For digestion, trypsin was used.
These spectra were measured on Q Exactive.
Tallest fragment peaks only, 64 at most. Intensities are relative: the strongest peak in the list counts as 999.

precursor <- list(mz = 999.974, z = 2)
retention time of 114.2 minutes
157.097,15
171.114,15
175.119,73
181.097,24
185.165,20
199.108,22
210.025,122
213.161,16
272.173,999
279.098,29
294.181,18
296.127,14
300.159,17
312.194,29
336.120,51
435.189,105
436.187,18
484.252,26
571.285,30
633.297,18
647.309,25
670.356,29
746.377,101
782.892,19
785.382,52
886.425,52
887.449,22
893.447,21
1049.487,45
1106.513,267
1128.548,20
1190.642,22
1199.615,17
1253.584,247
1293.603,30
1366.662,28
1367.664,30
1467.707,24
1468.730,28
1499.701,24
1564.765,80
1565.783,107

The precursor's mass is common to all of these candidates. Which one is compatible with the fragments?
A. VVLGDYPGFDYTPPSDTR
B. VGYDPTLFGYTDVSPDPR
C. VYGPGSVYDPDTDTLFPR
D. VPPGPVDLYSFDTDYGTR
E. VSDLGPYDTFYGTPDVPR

VGYDPTLFGYTDVSPDPR, option B. Matched ions (b and y): 1 for A, 19 for B, 2 for C, 2 for D and 2 for E.

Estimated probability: 99%
Marked peaks:
- 157.097: b2
- 171.114: int(PT-28)
- 175.119: y1
- 181.097: int(PT-18)
- 199.108: int(PT)
- 272.173: y2
- 279.098: int(YD)
- 294.181: int(PTL-18)
- 312.194: int(PTL)
- 336.120: int(GYD)
- 435.189: b4
- 484.252: y4
- 571.285: y5
- 633.297: b6
- 670.356: y6
- 746.377: b7
- 782.892: y14(2+)
- 785.382: y7
- 886.425: y8
- 893.447: b8
- 1049.487: y9
- 1106.513: y10
- 1253.584: y11
- 1366.662: y12
- 1367.664: y12 isotope
- 1467.707: y13
- 1564.765: y14